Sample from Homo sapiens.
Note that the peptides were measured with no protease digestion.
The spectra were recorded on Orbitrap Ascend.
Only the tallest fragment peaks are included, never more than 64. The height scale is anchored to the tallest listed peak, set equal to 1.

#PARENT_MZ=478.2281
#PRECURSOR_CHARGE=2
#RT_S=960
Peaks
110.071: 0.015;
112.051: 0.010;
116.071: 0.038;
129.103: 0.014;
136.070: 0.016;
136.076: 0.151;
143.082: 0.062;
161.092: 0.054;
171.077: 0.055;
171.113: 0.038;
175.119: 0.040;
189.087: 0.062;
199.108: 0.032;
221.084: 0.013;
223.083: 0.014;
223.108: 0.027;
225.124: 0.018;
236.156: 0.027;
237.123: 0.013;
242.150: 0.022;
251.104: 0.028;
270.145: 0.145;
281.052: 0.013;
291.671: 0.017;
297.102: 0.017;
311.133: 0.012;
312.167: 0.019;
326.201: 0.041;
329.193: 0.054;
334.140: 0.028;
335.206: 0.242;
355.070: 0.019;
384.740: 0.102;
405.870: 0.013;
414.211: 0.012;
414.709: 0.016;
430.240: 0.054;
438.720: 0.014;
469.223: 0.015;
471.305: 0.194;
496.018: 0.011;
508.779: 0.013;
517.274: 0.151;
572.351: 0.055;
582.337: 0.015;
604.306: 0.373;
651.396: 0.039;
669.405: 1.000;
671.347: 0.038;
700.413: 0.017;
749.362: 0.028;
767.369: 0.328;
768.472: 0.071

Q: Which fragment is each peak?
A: 175.119: y_1 +R; 329.193: y_3 +PG; 430.240: y_4 +T; 517.274: y_5 +S; 604.306: y_6 +S; 767.369: y_7 +Y; 189.087: b_2 +ST; 312.167: y_3-NH3; 749.362: y_7-H2O; 171.077: b_2-H2O; 334.140: b_3-H2O; 161.092: a_2; 469.223: prec-H2O^2; 136.076: immonium Y

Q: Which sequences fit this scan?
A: STYSSTPGR
P(correct): 0.99
Runners-up: none in contention
Apparently also in the isolation window: STVPTPAKR/2 at m/z 478.78, with 471.305: y_4; 572.351: y_5; 669.405: y_6; 768.472: y_7